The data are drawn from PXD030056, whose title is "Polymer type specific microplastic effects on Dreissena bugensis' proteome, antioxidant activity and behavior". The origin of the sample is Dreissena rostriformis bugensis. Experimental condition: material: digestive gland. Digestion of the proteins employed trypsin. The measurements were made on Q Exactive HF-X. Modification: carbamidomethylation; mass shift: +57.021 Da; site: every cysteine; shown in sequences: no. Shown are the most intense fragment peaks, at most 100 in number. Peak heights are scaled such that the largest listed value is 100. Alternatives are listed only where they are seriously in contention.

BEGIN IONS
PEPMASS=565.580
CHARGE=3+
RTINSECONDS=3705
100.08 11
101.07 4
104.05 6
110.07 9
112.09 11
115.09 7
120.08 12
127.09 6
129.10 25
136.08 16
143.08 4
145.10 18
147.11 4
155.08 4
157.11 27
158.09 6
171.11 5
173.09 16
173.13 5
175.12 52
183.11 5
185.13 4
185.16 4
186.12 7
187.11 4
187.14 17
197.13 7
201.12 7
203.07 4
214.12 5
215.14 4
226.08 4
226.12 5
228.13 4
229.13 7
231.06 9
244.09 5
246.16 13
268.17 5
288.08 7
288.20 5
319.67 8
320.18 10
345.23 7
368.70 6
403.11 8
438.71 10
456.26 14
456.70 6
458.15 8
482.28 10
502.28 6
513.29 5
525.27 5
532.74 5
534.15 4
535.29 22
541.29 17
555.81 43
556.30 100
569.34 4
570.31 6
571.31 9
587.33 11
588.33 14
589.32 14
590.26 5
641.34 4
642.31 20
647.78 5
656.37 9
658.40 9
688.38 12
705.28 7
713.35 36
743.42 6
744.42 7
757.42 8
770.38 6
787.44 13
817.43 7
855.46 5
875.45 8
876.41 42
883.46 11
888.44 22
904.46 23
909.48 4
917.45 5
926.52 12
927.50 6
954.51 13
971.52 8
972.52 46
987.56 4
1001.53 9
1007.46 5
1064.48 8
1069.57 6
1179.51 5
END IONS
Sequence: ATIDDDGMYACHVAR
Estimated probability: 0.99
Chemical formula: C69H107N21O25S2 | Calculated mass: 1693.7188 Da | Share of listed intensity explained: 33% | Bonds covered: 13 of 14 | Observed mass: 1693.718 Da
Ions assigned:
104.05: M immonium
110.07: H immonium
112.09: R-NH3 immonium
136.08: Y immonium
145.10: a2
155.08: b2-H2O
157.11: y1-H2O
158.09: y1-NH3
173.09: b2
175.12: y1
229.13: y2-NH3
246.16: y2
268.17: b3-H2O
288.08: internal DDG
345.23: y3
403.11: internal DDDG
438.71: y7 2+
482.28: y4
532.74: y9 2+
590.26: y10 2+
642.31: y5
647.78: y11 2+
705.28: y12 2+
713.35: y6
876.41: y7
1007.46: y8
1064.48: y9
1179.51: y10